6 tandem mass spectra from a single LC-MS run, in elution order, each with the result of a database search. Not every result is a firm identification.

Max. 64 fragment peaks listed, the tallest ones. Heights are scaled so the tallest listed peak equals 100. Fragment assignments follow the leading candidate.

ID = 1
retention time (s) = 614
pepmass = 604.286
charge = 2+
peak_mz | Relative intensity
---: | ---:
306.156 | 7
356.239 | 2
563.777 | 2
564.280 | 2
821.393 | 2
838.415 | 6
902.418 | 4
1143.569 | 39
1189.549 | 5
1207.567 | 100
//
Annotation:
- 306.156: y2
- 902.418: b8
- 838.415: b8-CH4SO
- 1207.567: p
Leading candidate: RGM(+15.99)IQGQDMR
Match confidence: weak, 60%

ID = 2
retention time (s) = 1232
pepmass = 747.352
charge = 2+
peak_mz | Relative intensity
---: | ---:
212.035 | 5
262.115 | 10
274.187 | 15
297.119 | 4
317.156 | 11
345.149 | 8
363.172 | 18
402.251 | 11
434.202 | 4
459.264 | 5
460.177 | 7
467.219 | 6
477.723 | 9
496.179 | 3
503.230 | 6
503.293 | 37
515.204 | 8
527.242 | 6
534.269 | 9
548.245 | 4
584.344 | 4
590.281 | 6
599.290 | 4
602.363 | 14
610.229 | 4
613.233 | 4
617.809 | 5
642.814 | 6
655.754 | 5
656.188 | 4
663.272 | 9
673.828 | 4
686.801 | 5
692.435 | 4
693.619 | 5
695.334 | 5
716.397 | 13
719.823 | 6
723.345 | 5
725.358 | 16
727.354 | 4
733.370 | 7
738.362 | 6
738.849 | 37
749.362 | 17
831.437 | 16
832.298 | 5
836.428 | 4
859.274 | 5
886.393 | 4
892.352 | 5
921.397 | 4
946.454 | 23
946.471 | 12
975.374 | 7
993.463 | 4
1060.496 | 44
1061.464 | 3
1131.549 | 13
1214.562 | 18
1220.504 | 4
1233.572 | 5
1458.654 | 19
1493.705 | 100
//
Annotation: no assignments
Leading candidate: not identified

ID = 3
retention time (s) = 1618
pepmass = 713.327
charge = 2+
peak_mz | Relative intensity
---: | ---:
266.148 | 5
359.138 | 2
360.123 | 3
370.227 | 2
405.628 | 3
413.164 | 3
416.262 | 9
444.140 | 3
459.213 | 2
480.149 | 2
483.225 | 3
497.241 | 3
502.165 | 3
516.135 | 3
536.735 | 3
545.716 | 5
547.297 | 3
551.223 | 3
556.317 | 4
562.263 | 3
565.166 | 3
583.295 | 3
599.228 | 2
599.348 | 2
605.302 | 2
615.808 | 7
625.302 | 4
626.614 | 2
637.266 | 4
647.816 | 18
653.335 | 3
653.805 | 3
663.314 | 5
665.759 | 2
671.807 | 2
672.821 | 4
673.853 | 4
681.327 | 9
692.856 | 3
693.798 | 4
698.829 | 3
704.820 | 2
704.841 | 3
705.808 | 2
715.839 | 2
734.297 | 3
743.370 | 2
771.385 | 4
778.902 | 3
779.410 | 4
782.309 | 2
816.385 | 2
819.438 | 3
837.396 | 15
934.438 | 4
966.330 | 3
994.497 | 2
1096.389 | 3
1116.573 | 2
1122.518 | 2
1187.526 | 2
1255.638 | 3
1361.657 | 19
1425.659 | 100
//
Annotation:
- 416.262: y3
- 837.396: y6
- 647.816: y11++
- 1122.518: y9-H2O
- 562.263: y9-NH3++
- 615.808: y11-CH4SO++
- 734.297: b7-H2O
- 681.327: p-CH4SO++
- 704.820: p-NH3++
- 1425.659: p
Leading candidate: MPGM(+15.99)GVYEEQIR
Match confidence: strong, 85%
Explained intensity: 49%
Bond coverage: 3 of 11

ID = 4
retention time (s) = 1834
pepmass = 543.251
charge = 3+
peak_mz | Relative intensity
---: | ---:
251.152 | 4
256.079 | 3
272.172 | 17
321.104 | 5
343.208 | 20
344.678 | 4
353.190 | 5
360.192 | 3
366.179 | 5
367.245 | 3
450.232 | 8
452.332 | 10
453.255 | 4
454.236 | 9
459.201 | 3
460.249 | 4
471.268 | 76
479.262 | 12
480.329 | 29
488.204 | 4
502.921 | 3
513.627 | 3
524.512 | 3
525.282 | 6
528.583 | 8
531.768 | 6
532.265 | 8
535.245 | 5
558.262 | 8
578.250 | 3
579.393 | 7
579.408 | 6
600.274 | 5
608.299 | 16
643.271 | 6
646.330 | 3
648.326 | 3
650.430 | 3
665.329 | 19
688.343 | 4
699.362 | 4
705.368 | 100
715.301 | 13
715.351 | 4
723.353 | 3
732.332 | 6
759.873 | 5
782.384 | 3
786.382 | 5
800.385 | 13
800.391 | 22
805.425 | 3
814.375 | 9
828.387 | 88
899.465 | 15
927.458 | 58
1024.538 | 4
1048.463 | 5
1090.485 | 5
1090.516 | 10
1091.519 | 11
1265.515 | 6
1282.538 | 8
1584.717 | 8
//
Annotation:
- 460.249: y4
- 608.299: y11++
- 1265.515: b12-H2O
- 814.375: p++
Leading candidate: ADPENPEWTAGDVAR
Match confidence: weak, 40%

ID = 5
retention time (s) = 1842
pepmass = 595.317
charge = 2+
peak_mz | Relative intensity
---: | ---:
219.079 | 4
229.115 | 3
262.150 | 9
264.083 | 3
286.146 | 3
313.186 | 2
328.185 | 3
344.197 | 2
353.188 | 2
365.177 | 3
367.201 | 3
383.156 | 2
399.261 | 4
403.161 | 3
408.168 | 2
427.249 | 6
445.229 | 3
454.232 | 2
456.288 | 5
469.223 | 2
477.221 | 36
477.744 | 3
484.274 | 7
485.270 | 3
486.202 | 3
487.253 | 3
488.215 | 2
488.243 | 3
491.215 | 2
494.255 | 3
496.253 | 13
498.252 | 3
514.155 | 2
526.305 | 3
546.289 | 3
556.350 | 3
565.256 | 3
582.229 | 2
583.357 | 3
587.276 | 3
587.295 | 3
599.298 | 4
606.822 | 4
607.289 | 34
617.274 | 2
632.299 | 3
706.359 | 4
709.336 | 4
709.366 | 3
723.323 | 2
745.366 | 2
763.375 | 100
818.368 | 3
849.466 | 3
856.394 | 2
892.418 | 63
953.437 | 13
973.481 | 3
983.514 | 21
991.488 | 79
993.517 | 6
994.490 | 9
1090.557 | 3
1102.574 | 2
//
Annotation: no assignments
Leading candidate: no peptide assigned

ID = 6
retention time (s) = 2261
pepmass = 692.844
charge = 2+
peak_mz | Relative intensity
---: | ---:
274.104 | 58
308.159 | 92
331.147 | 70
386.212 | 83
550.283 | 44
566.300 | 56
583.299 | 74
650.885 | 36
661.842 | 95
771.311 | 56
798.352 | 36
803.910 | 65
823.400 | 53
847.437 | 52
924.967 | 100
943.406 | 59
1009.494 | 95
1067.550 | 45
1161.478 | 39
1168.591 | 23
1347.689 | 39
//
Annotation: no assignments
Leading candidate: unassigned

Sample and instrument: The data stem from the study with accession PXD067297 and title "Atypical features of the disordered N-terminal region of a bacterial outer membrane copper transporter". Origin (species): Caulobacter vibrioides NA1000. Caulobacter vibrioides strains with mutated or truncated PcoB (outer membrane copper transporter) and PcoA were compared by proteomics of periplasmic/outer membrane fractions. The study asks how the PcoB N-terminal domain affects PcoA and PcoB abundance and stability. The sample: strain: NA1000; medium: PYE. Enzyme: trypsin. The mass spectrometer was timsTOF Pro.